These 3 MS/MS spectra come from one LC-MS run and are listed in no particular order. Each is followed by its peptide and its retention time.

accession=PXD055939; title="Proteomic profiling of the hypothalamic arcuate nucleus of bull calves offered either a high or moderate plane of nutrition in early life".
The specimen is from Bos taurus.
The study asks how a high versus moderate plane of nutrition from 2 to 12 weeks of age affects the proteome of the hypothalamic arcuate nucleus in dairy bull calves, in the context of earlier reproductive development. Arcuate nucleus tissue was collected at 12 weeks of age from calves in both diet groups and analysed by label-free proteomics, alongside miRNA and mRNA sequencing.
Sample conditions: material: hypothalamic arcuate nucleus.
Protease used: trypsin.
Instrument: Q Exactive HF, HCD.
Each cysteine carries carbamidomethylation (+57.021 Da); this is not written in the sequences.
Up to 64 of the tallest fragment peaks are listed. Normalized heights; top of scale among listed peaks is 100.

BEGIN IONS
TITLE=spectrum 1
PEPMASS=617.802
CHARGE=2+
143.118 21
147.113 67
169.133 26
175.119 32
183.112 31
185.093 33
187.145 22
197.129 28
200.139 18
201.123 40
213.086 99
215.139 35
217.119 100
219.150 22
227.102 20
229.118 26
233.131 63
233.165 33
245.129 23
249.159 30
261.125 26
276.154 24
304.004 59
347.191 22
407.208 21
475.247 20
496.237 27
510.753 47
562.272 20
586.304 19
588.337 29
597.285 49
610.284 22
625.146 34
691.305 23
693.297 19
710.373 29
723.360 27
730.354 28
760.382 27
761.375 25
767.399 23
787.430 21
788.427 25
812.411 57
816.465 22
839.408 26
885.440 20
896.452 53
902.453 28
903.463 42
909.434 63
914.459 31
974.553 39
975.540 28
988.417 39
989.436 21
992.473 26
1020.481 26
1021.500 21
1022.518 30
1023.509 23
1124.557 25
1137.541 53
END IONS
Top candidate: PDLGEINSFDK
Confidence in the match: confident, 99%
Alternatives: none
Assignments:
213.086: b2
147.113: y1
909.434: y8
1137.541: y10
185.093: a2
1022.518: y9
723.360: y6
496.237: y4
610.284: y5
Elution time: 59.7 minutes

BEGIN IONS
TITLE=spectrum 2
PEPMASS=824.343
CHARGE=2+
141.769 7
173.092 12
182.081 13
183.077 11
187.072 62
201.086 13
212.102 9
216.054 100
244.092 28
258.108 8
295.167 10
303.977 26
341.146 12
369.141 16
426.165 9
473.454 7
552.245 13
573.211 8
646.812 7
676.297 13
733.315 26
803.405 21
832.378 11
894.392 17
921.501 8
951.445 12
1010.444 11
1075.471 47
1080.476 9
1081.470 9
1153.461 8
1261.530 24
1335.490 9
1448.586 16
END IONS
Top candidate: EAGEGEGGEVGHEDLY
Confidence in the match: confident, 99%
Alternatives: none
Assignments:
187.072: int GE
1075.471: y10
244.092: int GEG
733.315: y6
1261.530: y12
1448.586: b15-H2O
369.141: b4-H2O
676.297: y5
182.081: y1
201.086: b2
173.092: a2
183.077: b2-H2O
832.378: y7
295.167: y2
426.165: b5-H2O
1335.490: b14-H2O
258.108: b3
573.211: b6
Elution time: 41.9 minutes

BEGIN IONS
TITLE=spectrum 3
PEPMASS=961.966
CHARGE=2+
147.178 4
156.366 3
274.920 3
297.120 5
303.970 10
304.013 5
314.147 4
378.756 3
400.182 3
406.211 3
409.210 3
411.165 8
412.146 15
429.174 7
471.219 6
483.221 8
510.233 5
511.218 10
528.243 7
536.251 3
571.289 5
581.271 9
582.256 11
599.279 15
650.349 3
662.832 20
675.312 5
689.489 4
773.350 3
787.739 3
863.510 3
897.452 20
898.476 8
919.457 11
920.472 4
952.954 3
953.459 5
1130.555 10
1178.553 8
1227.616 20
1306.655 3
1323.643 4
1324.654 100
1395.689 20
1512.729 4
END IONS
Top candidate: QGQDVAPPPNPGDQIFN[Deamidated]K
Confidence in the match: fairly confident, 95%
Alternatives: none
Assignments:
1324.654: y12
1395.689: y13
1227.616: y11
662.832: y12^2+
599.279: b6
412.146: b4-NH3
582.256: b6-NH3
919.457: y8
1130.555: y10
511.218: b5-NH3
581.271: b6-H2O
411.165: b4-H2O
528.243: b5
429.174: b4
510.233: b5-H2O
953.459: precursor-NH3^2+
297.120: b3-NH3
571.289: a6
314.147: b3
952.954: precursor-H2O^2+
409.210: y3
1306.655: y12-H2O
650.349: y5
406.211: int PPPN
400.182: int GQDV
Elution time: 60.8 minutes